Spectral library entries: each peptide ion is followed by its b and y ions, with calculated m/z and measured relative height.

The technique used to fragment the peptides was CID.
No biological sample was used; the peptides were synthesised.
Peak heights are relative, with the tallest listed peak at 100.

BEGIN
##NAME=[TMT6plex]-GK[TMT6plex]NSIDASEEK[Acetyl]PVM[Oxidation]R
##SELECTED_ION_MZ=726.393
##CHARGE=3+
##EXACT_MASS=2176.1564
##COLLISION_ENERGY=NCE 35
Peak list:
379.750 (int. 2) = b3²⁺
409.215 (int. 3) = y6²⁺
423.266 (int. 3) = b4²⁺
479.808 (int. 8) = b5²⁺
518.276 (int. 8) = y4
537.321 (int. 100) = b6²⁺
572.840 (int. 13) = b7²⁺
616.356 (int. 5) = b8²⁺
644.450 (int. 2) = b2
666.827 (int. 2) = y11²⁺
680.877 (int. 20) = b9²⁺
688.381 (int. 7) = y5
710.343 (int. 3) = y12²⁺
745.399 (int. 15) = b10²⁺
817.424 (int. 6) = y6
830.451 (int. 29) = b11²⁺
878.978 (int. 1) = b12²⁺
928.512 (int. 6) = b13²⁺
946.466 (int. 2) = y7
1002.030 (int. 6) = b14²⁺
1033.498 (int. 3) = y8
1073.635 (int. 1) = b6
1104.535 (int. 15) = y9
1219.562 (int. 2) = y10
END

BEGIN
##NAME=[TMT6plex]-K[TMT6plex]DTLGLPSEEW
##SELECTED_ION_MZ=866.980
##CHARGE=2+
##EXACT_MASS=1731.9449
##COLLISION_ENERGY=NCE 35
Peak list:
487.308 (int. 18) = b5²⁺
543.850 (int. 34) = b6²⁺
587.428 (int. 5) = b1
592.376 (int. 6) = b7²⁺
635.892 (int. 9) = b8²⁺
647.267 (int. 50) = y5
700.414 (int. 42) = b9²⁺
702.455 (int. 29) = b2
760.351 (int. 5) = y6
764.935 (int. 73) = b10²⁺
803.503 (int. 5) = b3
817.373 (int. 2) = y7
916.587 (int. 13) = b4
930.457 (int. 2) = y8
973.608 (int. 24) = b5
1031.504 (int. 6) = y9
1086.692 (int. 100) = b6
1270.777 (int. 1) = b8
1399.820 (int. 3) = b9
1528.862 (int. 1) = b10
END

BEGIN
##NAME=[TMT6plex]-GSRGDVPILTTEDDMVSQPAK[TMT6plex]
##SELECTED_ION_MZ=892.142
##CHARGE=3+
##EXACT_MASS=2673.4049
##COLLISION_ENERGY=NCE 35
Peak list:
272.686 (int. 1) = y3²⁺
351.690 (int. 8) = b5²⁺
376.276 (int. 20) = y1
447.313 (int. 7) = y2
449.751 (int. 2) = b7²⁺
506.293 (int. 6) = b8²⁺
530.325 (int. 2) = b3
544.366 (int. 84) = y3
562.835 (int. 7) = b9²⁺
587.346 (int. 2) = b4
613.359 (int. 7) = b10²⁺
663.883 (int. 5) = b11²⁺
672.424 (int. 10) = y4
674.834 (int. 3) = y10²⁺
702.373 (int. 13) = b5
725.358 (int. 5) = y11²⁺
728.404 (int. 10) = b12²⁺
759.456 (int. 63) = y5
775.882 (int. 4) = y12²⁺
785.917 (int. 24) = b13²⁺
801.442 (int. 12) = b6
832.424 (int. 3) = y13²⁺
843.431 (int. 88) = b14²⁺
858.525 (int. 21) = y6
908.951 (int. 37) = b15²⁺
958.485 (int. 87) = b16²⁺
989.565 (int. 16) = y7
1002.001 (int. 11) = b17²⁺
1011.578 (int. 4) = b8
1044.540 (int. 3) = y17²⁺
1066.031 (int. 100) = b18²⁺
1073.051 (int. 1) = y18²⁺
1104.592 (int. 8) = y8
1114.557 (int. 5) = b19²⁺
1124.662 (int. 6) = b9
1150.076 (int. 13) = b20²⁺
1151.102 (int. 2) = y19²⁺
1219.619 (int. 5) = y9
1225.710 (int. 3) = b10
1326.758 (int. 3) = b11
1348.662 (int. 2) = y10
1449.709 (int. 4) = y11
1550.757 (int. 2) = y12
1570.827 (int. 1) = b13
1915.963 (int. 1) = b16
1973.046 (int. 2) = y16
END

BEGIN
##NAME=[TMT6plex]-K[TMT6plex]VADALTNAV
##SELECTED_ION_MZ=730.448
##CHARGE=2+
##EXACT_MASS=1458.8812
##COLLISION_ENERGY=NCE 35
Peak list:
472.302 (int. 8) = b5²⁺
528.845 (int. 19) = b6²⁺
579.368 (int. 15) = b7²⁺
587.428 (int. 4) = b1
588.335 (int. 1) = y6
636.390 (int. 64) = b8²⁺
671.908 (int. 100) = b9²⁺
686.497 (int. 2) = b2
757.534 (int. 3) = b3
872.561 (int. 10) = b4
943.598 (int. 5) = b5
1056.682 (int. 10) = b6
1157.729 (int. 4) = b7
END

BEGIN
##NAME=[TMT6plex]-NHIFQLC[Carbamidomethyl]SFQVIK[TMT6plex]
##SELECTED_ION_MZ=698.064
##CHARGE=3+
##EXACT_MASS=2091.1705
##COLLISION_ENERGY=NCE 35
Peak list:
358.747 (int. 1) = y4²⁺
376.276 (int. 23) = y1
432.281 (int. 3) = y5²⁺
435.245 (int. 12) = b5²⁺
475.797 (int. 1) = y6²⁺
481.272 (int. 3) = b2
489.360 (int. 55) = y2
491.787 (int. 13) = b6²⁺
555.813 (int. 1) = y7²⁺
571.803 (int. 8) = b7²⁺
588.428 (int. 23) = y3
594.356 (int. 5) = b3
612.355 (int. 2) = y8²⁺
615.319 (int. 10) = b8²⁺
676.384 (int. 23) = y9²⁺
716.487 (int. 15) = y4
741.424 (int. 5) = b4
749.918 (int. 2) = y10²⁺
752.882 (int. 68) = b10²⁺
802.416 (int. 100) = b11²⁺
806.460 (int. 2) = y11²⁺
858.958 (int. 31) = b12²⁺
863.555 (int. 6) = y5
869.483 (int. 4) = b5
874.990 (int. 1) = y12²⁺
950.587 (int. 7) = y6
982.567 (int. 6) = b6
1110.618 (int. 3) = y7
1142.598 (int. 1) = b7
1223.702 (int. 1) = y8
1376.698 (int. 1) = b9
END

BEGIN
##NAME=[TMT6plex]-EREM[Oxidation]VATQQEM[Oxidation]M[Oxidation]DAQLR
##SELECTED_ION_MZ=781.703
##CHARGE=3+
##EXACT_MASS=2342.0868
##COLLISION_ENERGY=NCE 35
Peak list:
487.299 (int. 100) = y4
724.356 (int. 50) = b10²⁺
896.396 (int. 75) = y7
928.905 (int. 75) = b13²⁺
END

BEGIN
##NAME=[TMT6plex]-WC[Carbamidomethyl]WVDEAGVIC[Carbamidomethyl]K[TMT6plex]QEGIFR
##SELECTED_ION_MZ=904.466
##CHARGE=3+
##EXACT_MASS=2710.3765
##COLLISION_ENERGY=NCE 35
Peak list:
416.250 (int. 7) = b1
492.293 (int. 15) = y4
576.280 (int. 18) = b2
621.336 (int. 5) = y5
633.845 (int. 12) = y8²⁺
690.387 (int. 10) = y9²⁺
739.921 (int. 15) = y10²⁺
749.394 (int. 23) = y6
762.359 (int. 15) = b3
768.432 (int. 20) = y11²⁺
803.951 (int. 25) = y12²⁺
861.428 (int. 50) = b4
868.472 (int. 100) = y13²⁺
925.985 (int. 10) = y14²⁺
975.519 (int. 10) = y15²⁺
976.455 (int. 47) = b5
982.002 (int. 8) = b12²⁺
1046.031 (int. 10) = b13²⁺
1068.559 (int. 13) = y16²⁺
1105.497 (int. 12) = b6
1106.652 (int. 13) = y7
1110.553 (int. 35) = b14²⁺
1139.063 (int. 10) = b15²⁺
1148.574 (int. 18) = y17²⁺
1176.535 (int. 12) = b7
1195.605 (int. 10) = b16²⁺
1233.556 (int. 15) = b8
1266.683 (int. 10) = y8
1269.140 (int. 13) = b17²⁺
1332.624 (int. 12) = b9
1379.767 (int. 7) = y9
1445.708 (int. 2) = b10
1478.835 (int. 3) = y10
1535.857 (int. 5) = y11
1850.963 (int. 2) = y14
END

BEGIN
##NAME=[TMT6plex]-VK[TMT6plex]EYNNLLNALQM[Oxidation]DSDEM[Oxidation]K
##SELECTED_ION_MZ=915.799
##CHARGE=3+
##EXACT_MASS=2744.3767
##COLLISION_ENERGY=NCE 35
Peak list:
408.273 (int. 6) = b3²⁺
489.805 (int. 6) = b4²⁺
546.826 (int. 12) = b5²⁺
603.848 (int. 65) = b6²⁺
625.250 (int. 18) = y5
660.390 (int. 94) = b7²⁺
686.497 (int. 12) = b2
716.932 (int. 88) = b8²⁺
740.277 (int. 12) = y6
773.953 (int. 94) = b9²⁺
809.472 (int. 88) = b10²⁺
815.539 (int. 12) = b3
827.377 (int. 6) = y14²⁺
866.014 (int. 100) = b11²⁺
884.398 (int. 100) = y15²⁺
887.312 (int. 24) = y7
930.043 (int. 41) = b12²⁺
1003.561 (int. 12) = b13²⁺
1015.371 (int. 12) = y8
1061.074 (int. 41) = b14²⁺
1104.590 (int. 6) = b15²⁺
1128.455 (int. 18) = y9
1162.104 (int. 41) = b16²⁺
1199.492 (int. 12) = y10
1226.625 (int. 29) = b17²⁺
1300.143 (int. 6) = b18²⁺
1313.535 (int. 18) = y11
1319.772 (int. 6) = b7
1426.619 (int. 6) = y12
1432.856 (int. 6) = b8
END

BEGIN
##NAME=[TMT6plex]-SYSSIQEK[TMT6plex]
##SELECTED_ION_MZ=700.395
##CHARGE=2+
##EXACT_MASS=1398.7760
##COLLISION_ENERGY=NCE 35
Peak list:
376.276 (int. 43) = y1
480.266 (int. 14) = b2
505.318 (int. 100) = y2
567.298 (int. 14) = b3
633.377 (int. 43) = y3
654.330 (int. 29) = b4
767.414 (int. 14) = b5
833.493 (int. 14) = y5
895.472 (int. 29) = b6
920.525 (int. 29) = y6
1024.515 (int. 29) = b7
1083.588 (int. 14) = y7
END